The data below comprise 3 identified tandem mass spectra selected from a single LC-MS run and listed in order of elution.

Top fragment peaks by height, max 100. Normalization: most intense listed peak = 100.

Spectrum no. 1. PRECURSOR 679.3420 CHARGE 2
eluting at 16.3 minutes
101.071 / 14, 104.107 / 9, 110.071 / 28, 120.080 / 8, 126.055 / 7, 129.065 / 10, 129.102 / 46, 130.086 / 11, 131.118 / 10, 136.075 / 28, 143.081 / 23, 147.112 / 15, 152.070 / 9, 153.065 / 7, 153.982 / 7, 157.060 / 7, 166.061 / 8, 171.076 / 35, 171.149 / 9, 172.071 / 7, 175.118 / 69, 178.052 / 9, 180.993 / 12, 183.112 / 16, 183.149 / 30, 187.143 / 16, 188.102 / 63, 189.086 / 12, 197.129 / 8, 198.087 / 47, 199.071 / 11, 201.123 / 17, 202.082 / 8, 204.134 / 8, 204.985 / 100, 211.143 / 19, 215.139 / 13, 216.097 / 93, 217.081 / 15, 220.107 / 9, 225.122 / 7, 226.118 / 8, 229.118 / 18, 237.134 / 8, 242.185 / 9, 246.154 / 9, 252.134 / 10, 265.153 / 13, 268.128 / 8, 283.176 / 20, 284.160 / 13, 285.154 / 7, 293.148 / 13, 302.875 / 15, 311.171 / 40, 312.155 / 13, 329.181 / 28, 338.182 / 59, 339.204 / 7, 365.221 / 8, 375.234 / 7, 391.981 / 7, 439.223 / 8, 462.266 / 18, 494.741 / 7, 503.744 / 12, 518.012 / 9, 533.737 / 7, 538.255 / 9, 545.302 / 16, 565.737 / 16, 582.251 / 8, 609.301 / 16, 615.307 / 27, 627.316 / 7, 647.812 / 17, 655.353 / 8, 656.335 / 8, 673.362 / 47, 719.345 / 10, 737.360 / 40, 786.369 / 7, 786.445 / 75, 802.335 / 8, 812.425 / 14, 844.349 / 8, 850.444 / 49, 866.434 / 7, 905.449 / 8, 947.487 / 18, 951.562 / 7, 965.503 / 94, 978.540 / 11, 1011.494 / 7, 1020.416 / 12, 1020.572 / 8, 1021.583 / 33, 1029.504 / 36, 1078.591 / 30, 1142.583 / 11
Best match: NTLYLQM[Dioxidation]SSLR
Certainty: highly likely
Other possibilities: none in contention
Molecular formula: C57H96N16O20S | Monoisotopic mass: 1356.6708 Da | Backbone bonds with an ion: 6 of 10 | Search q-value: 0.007
Peak identities:
101.071  imm. Q
136.075  imm. Y
175.118  y1
188.102  a2
198.087  b2-H2O
199.071  b2-NH3
216.097  b2
311.171  b3-H2O
312.155  b3-NH3
329.181  b3
375.234  y3
462.266  y4
866.434  y7
1011.494  y8-H2O
1029.504  y8
1142.583  y9

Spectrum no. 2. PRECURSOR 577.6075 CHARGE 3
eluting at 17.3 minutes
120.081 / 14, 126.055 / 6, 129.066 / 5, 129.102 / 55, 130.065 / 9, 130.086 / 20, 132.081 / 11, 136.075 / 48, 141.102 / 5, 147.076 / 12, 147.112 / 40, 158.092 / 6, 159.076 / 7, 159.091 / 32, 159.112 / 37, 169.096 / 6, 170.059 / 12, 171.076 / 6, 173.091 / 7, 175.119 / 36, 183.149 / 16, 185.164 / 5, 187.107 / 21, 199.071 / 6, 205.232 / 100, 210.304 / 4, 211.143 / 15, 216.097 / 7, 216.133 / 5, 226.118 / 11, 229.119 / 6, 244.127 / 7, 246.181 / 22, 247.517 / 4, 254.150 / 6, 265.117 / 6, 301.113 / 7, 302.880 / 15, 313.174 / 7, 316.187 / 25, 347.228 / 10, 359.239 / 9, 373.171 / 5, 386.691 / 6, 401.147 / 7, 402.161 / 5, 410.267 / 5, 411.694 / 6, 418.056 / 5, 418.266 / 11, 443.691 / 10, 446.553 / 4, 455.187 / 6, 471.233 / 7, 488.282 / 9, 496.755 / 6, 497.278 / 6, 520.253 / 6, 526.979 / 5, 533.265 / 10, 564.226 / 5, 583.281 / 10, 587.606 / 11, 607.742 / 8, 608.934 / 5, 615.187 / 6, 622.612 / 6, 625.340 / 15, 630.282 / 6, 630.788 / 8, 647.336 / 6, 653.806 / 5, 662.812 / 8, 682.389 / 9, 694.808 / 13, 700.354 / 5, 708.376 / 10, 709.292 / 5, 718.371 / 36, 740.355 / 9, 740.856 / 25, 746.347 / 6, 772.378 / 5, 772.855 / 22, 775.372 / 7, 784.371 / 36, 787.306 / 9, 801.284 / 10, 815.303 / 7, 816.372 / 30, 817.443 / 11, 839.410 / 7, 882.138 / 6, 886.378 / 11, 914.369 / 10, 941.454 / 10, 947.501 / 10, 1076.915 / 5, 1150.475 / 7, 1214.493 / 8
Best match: VSGVEC[Carbamidomethyl]M[Oxidation]IVANDATVK, carrying a sodium ion in place of a proton (+21.982 Da) at an undetermined site
Certainty: highly likely
Other possibilities: none in contention
Organism: Mus musculus
Peak identities:
129.102  y1-H2O
130.086  y1-NH3
147.112  y1
159.112  a2
169.096  b2-H2O
187.107  b2
216.133  a3
226.118  b3-H2O
244.127  b3
246.181  y2
301.113  AND internal
347.228  y3
402.161  NDAT internal
418.266  y4
647.336  y6
662.812  y12-CH4SO++
694.808  y12++
700.354  y7-H2O
718.371  y7
740.856  y14-CH4SO++
772.855  y14++
784.371  y15-CH4SO++
801.284  b7
816.372  y15++
817.443  y8
886.378  a8
914.369  b8

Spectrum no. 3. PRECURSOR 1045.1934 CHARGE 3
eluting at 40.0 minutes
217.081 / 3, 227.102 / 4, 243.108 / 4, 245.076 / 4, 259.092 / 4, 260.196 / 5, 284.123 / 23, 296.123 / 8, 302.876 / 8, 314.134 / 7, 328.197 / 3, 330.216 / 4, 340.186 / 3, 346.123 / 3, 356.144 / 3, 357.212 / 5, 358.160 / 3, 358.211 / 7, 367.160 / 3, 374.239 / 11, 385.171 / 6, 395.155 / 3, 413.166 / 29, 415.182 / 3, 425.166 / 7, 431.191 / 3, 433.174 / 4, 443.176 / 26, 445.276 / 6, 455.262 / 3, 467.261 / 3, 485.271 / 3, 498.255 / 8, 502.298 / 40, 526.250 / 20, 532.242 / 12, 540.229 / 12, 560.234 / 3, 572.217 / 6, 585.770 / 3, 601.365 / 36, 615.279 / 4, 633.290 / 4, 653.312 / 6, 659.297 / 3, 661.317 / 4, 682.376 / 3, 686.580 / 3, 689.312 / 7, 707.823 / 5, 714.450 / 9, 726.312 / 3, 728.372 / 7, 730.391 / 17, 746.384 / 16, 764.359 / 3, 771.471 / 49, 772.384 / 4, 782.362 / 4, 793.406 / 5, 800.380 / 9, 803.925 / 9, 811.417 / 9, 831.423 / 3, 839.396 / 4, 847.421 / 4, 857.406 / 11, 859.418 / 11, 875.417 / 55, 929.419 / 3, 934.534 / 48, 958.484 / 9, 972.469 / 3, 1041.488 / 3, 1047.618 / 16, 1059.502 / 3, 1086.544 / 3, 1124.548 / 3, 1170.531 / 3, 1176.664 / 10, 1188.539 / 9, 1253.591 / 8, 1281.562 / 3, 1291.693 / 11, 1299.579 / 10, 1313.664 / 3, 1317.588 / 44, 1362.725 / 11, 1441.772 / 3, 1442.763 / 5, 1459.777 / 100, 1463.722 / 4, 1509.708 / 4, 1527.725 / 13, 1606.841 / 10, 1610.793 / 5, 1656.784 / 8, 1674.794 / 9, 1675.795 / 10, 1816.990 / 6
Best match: [Acetyl]-KM[Oxidation]DVTIEPSEEPLFPADELYGIVGANLK
Certainty: highly likely
Other possibilities: none in contention
Molecular formula: C141H221N31O47S | Monoisotopic mass: 3132.5577 Da | Backbone bonds with an ion: 23 of 27 | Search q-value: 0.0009 | Organism: Mus musculus
Peak identities:
217.081  SE internal
227.102  EP internal
243.108  GAN internal
245.076  DE internal
259.092  EE internal
260.196  y2
284.123  PAD internal
296.123  EPS-H2O internal
314.134  EPS internal
340.186  IEP internal
346.123  SEE internal
356.144  EEP internal
357.212  y3-NH3
358.160  DEL internal
358.211  PLF internal
374.239  y3
413.166  PADE internal
431.191  FPAD internal
433.174  b3
443.176  EPSE internal
445.276  y4
455.262  PLFP internal
485.271  y5-NH3
502.298  y5
526.250  PADEL internal
532.242  b4
540.229  PSEEP internal
585.770  b10-H2O++
601.365  y6
615.279  b5-H2O
633.290  b5
653.312  PSEEPL internal
659.297  b11++
682.376  b6-CH4SO
689.312  PADELY internal
707.823  b12++
714.450  y7
730.391  y14++
764.359  b13++
771.471  y8
803.925  y15++
811.417  b7-CH4SO
847.421  a7
857.406  b7-H2O
875.417  b7
934.534  y9
972.469  b8
1041.488  b9-H2O
1047.618  y10
1059.502  b9
1124.548  b10-CH4SO
1170.531  b10-H2O
1176.664  y11
1188.539  b10
1253.591  b11-CH4SO
1291.693  y12
1299.579  b11-H2O
1317.588  b11
1362.725  y13
1441.772  y14-H2O
1442.763  y14-NH3
1459.777  y14
1463.722  b13-CH4SO
1509.708  b13-H2O
1527.725  b13
1606.841  y15
1610.793  b14-CH4SO
1656.784  b14-H2O
1674.794  b14
1675.795  b14 13C
1816.990  y17

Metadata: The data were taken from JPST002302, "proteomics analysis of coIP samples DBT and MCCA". Organism(s): Mus musculus. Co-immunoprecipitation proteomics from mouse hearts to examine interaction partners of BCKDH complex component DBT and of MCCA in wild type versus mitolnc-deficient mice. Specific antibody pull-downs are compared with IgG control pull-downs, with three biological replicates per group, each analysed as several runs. Sample details: treatment: anti-MCCA antibody pull-down. The proteins were cleaved with trypsin. The fragmentation method was HCD, and the measurements were made on Q Exactive.